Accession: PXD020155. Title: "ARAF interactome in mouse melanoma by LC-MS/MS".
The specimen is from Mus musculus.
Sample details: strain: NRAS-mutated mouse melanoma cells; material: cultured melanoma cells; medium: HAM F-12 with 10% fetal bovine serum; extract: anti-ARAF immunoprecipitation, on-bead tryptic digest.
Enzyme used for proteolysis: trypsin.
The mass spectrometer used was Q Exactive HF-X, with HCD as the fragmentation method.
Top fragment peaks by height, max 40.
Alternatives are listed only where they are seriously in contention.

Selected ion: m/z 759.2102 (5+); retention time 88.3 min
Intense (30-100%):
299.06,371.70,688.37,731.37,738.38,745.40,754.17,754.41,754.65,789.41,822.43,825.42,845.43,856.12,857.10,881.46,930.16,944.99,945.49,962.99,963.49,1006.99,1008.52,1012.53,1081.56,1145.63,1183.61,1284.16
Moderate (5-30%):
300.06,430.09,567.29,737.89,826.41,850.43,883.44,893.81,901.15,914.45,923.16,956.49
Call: IVLATNIAETSITVNDIVHVVDSGLHKEERYDLK
P(correct): 0.60
Observed mass: 3791.015 Da
Interpreted peaks: 856.12 [y(22)+++], 963.49 [y(16)++ M+1], 1183.61 [y(20)++], 822.43 [y(21)+++], 1012.53 [y(17)++], 962.99 [y(16)++], 789.41 [y(20)+++], 737.89 [y(12)++], 956.49 [y(25)+++], 893.81 [y(23)+++]